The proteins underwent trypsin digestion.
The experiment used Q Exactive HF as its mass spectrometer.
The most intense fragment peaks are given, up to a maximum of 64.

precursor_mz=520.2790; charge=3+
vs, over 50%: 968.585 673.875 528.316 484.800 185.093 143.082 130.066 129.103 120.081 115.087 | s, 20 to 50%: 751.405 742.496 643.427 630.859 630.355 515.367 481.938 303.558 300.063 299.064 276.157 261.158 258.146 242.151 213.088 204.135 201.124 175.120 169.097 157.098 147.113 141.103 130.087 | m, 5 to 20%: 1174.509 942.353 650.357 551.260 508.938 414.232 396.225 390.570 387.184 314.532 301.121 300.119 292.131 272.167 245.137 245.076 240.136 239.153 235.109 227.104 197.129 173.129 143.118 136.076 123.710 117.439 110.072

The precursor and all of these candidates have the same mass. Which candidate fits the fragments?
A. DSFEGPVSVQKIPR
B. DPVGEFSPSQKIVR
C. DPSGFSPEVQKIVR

Answer: C

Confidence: 0.99
Identified fragments: 185.093 = a2, 484.800 = y8++, 120.081 = imm F, 968.585 = y8, 528.316 = y9++, 673.875 = y12++, 213.088 = b2, 643.427 = y5, 630.859 = y11++ isotope, 175.120 = y1, 630.355 = y11++, 481.938 = y13+++, 742.496 = y6, 515.367 = y4, 292.131 = int SGF, 300.119 = b3